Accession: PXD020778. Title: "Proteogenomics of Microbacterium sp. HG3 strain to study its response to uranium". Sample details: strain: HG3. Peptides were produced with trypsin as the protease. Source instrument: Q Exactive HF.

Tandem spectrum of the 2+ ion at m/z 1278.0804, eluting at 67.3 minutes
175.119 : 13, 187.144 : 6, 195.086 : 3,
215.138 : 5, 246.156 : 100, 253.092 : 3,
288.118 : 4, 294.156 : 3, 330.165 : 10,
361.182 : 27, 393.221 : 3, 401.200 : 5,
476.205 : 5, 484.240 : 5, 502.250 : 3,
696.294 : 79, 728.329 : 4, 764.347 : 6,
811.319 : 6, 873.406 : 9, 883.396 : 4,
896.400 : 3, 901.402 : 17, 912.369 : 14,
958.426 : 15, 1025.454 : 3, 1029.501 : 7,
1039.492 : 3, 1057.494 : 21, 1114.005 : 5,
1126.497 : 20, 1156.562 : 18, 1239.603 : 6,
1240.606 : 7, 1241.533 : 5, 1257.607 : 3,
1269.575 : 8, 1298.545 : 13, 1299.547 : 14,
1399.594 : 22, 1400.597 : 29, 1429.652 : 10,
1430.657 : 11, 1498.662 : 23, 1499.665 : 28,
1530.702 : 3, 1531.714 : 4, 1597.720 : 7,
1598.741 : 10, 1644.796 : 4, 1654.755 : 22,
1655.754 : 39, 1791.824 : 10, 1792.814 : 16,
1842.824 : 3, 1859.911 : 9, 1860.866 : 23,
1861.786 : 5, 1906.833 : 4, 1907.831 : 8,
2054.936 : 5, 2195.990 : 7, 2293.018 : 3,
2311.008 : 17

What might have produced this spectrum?
- TLDATFDHGVVTGDTITDGYDDAR	confident

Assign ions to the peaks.
246.156 [y2], 696.294 [y6], 1655.754 [y16 isotope], 1400.597 [y13 isotope], 1499.665 [y14 isotope], 361.182 [y3], 1498.662 [y14], 1654.755 [y16], 1399.594 [y13], 1057.494 [b10], 1126.497 [y10], 1156.562 [b11], 901.402 [b8], 1792.814 [y17 isotope], 958.426 [b9], 1299.547 [y12 isotope], 912.369 [y8], 175.119 [y1], 1298.545 [y12], 1430.657 [b14 isotope], 330.165 [b3], 1429.652 [b14], 1791.824 [y17], 873.406 [a8], 1269.575 [precursor-NH3^2+], 1597.720 [y15], 1029.501 [a10], 1240.606 [b12-H2O isotope], 187.144 [a2], 764.347 [b7], 811.319 [y7], 1239.603 [b12-H2O], 215.138 [b2], 401.200 [b4], 484.240 [b5-H2O], 1241.533 [y11], 476.205 [y4], 883.396 [b8-H2O], 1531.714 [b15 isotope], 1906.833 [y18], 288.118 [int. DAT], 1025.454 [y9], 502.250 [b5], 1257.607 [b12], 294.156 [int. HGV], 1530.702 [b15], 896.400 [y17^2+], 195.086 [int. HG], 393.221 [int. HGVV], 253.092 [int. DH], 1039.492 [b10-H2O]

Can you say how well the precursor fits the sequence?
Theoretical m/z = 1278.0803, thus error = +0.1 ppm.

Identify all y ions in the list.
y1, y2, y3, y4, y6, y7, y8, y9, y10, y11, y12, y13, y14, y15, y16, y17 and y18.

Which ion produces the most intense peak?
Identity of m/z 246.156: y2 - the last 2 residues (AR), charge 1+.

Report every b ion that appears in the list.
b2, b3, b4, b5, b7, b8, b9, b10, b11, b12, b14 and b15.